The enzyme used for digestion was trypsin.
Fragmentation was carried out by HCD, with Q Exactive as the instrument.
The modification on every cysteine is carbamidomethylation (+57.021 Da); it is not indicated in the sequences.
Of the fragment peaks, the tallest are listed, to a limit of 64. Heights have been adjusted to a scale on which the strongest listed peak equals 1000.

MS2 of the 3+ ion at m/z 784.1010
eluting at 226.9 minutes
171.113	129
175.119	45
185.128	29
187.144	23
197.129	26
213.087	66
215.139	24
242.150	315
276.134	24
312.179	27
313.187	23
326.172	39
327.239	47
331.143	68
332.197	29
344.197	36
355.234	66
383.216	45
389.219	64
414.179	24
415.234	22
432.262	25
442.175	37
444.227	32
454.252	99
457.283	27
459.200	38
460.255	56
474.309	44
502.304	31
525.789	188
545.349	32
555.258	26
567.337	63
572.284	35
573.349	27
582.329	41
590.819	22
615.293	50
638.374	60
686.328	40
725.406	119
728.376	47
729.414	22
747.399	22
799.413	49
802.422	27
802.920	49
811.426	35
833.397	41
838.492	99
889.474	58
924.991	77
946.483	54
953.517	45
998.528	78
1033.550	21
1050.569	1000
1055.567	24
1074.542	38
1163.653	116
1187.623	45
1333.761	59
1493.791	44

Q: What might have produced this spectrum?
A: GIALFAGVQCGLIPDLSAIAAHR
Match confidence: highly likely

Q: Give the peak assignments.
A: b2 171.11; y1 175.12; int(IA) 185.13; int(PD) 213.09; b3 242.15; int(FAG) 276.13; y2 312.18; int(IPD) 326.17; a4 327.24; int(CGL) 331.14; int(ALF) 332.20; b4 355.23; y3 383.22; int(LFAG) 389.22; int(CGLI) 444.23; y4 454.25; int(QCGL) 459.20; a5 474.31; b5 502.30; y10²⁺ 525.79; y5 567.34; y11²⁺ 582.33; y6 638.37; y7 725.41; y14²⁺ 747.40; y15-H2O²⁺ 802.42; y15-NH3²⁺ 802.92; y15²⁺ 811.43; y8 838.49; y17²⁺ 889.47; y18²⁺ 924.99; y9 953.52; y19²⁺ 998.53; y10-NH3 1033.55; y10 1050.57; b11 1074.54; y11 1163.65; b12 1187.62; y13 1333.76; y14 1493.79